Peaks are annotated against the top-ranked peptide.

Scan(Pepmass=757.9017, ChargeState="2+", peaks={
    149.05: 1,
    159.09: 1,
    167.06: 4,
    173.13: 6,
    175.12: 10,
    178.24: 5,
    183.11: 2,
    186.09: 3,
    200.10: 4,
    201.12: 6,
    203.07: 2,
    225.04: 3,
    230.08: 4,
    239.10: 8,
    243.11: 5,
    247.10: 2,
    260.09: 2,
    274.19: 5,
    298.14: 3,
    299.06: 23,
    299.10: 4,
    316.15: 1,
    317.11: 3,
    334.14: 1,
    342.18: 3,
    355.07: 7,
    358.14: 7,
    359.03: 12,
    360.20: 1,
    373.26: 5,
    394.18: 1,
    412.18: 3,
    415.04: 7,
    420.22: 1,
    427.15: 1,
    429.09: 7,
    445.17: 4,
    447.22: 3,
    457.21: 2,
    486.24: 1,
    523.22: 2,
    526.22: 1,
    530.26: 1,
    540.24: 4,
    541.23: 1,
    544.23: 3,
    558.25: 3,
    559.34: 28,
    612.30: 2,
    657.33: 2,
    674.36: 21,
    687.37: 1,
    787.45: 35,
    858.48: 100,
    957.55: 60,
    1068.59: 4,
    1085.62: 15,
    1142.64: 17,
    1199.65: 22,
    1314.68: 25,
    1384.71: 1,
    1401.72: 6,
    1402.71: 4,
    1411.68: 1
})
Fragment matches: y1 +R at 175.12, y2 +V at 274.19, y3 +V at 373.26, y4 +W at 559.34, y5 +D at 674.36, y6 +L at 787.45, y7 +A at 858.48, y8 +V at 957.55, y9 +Q at 1085.62, y10 +G at 1142.64, y11 +G at 1199.65, y12 +D at 1314.68, y13 +S at 1401.72, b2 +LS at 201.12, b3 +D at 316.15, b6 +GGQ at 558.25, y9-NH3 at 1068.59, b2-H2O at 183.11, b3-H2O at 298.14, b5-H2O at 412.18, b6-H2O at 540.24, b6-NH3 at 541.23, a2 at 173.13, a6 at 530.26, GQ internal at 186.09, SD internal at 203.07, DGG internal at 230.08, GGQ internal at 243.11, SDG internal at 260.09, SDGG internal at 317.11, GGQV internal at 342.18, DGGQ internal at 358.14, ALDW internal at 486.24, imm W at 159.09
Interpretation: LSDGGQVALDWVVR 0.99
Mods: none | Molecular formula: C67H107N19O21 | Theoretical neutral mass: 1513.7889 Da | Error: -0.0 ppm | Share of listed intensity explained: 78% | Bonds covered: 13 of 13 | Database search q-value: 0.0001 | Neutral mass: 1513.789 Da | Order taken from the database: none

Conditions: The study's record names Spodoptera frugiperda and Trichoplusia ni. Protein digestion was performed with trypsin. The peak lists were processed by MaxQuant, which moves fragments of known charge to their 1+ m/z.